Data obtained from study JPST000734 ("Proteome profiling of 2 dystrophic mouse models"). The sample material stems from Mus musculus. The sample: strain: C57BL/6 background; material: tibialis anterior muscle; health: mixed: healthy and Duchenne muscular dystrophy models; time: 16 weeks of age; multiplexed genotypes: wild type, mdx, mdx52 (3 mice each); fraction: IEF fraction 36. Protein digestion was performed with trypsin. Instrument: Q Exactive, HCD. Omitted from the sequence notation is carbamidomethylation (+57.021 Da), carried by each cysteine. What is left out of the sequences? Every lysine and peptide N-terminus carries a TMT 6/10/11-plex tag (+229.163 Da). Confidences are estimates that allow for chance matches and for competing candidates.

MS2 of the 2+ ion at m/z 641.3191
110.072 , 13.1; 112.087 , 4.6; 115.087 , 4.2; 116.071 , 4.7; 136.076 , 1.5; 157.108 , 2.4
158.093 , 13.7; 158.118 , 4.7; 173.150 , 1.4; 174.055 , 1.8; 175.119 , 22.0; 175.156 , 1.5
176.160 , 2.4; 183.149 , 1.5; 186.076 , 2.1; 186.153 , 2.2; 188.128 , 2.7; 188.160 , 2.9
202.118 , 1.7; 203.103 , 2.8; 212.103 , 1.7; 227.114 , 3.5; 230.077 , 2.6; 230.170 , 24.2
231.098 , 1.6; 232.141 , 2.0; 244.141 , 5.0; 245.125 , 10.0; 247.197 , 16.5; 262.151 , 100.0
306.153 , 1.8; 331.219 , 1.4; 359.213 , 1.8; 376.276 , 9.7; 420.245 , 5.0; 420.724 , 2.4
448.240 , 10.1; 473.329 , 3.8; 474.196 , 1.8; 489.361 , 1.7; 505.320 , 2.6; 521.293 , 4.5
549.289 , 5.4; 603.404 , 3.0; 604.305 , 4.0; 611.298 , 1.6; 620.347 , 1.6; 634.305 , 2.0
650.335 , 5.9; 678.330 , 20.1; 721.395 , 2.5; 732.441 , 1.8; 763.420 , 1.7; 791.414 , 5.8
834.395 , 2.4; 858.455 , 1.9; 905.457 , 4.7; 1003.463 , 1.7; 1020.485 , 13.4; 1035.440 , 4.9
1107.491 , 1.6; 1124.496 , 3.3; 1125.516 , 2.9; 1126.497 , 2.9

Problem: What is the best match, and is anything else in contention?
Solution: W[Dioxidation]TEINDSR 90%

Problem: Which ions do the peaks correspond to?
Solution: {"y2": 262.151, "intact tag": 230.170, "y1": 175.119, "b3": 678.330, "y1-NH3": 158.093, "b6": 1020.485, "b1": 448.240, "y2-NH3": 245.125, "a3": 650.335, "b4": 791.414, "b2": 549.289, "a1": 420.245, "y2-H2O": 244.141, "b5": 905.457, "imm(R-NH3)": 112.087, "a2": 521.293, "y5": 604.305, "int TE-CO": 203.103, "int ND": 230.077, "y7": 834.395, "y1-H2O": 157.108, "y4-NH3": 474.196, "a4": 763.420, "b6-NH3": 1003.463, "int TE": 231.098}

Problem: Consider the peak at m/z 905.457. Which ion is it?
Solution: Ion: b5. m/z: 905.457. Corresponds to the first 5 residues (WTEIN), charge 1+.

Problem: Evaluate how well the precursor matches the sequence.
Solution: Theoretical m/z 641.3173; mass error +2.9 ppm.

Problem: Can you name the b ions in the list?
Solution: b1, b2, b3, b4, b5 and b6.

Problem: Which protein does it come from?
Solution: FAST kinase domain-containing protein 4 (Tbrg4, Q91YM4), residues 213 to 220.